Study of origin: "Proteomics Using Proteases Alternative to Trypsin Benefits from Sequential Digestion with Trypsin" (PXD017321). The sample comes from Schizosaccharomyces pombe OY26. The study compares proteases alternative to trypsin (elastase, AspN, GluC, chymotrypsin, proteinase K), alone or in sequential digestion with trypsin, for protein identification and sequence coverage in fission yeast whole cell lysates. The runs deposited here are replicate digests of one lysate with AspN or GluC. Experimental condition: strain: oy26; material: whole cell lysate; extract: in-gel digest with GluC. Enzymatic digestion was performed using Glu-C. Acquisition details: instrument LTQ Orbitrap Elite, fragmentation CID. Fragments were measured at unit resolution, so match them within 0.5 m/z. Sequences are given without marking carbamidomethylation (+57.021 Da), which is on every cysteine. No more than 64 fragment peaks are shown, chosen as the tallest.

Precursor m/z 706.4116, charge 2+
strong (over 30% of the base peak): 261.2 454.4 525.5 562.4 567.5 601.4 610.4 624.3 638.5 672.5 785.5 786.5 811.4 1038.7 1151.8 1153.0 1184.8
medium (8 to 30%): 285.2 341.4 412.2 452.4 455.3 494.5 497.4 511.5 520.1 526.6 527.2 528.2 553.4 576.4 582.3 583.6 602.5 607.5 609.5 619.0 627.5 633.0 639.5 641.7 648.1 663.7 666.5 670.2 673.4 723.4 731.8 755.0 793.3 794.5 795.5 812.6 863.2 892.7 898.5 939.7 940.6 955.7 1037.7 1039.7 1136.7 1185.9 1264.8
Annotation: {"y2": 261.2, "y5": 601.4, "y5 M+1": 602.5, "b6-NH3": 610.4, "b6": 627.5, "y6": 672.5, "y6 M+1": 673.4, "b7-NH3": 723.4, "y7": 785.5, "y7 M+1": 786.5, "b8-NH3": 794.5, "b8-NH3 M+1": 795.5, "b8": 811.4, "y8": 898.5, "b9": 939.7, "b9 M+1": 940.6, "y9": 955.7, "b10": 1038.7, "b10 M+1": 1039.7, "b11": 1151.8, "b11 M+1": 1153.0, "y11": 1184.8, "y11 M+1": 1185.9, "b12": 1264.8}
Putative peptide: VQDNGILAKVLIE
Match confidence: 99%
Modified residues: none | Elemental formula: C63H110N16O20 | Monoisotopic mass: 1410.8082 Da | Matched intensity: 50% | From protein: Probable pyruvate dehydrogenase protein X component, mitochondrial (SPCC1259.09c, O94709) | Location: 83-95 | Taxon: Schizosaccharomyces pombe | Residues the ladder does not order: V1-Q2, D3-N4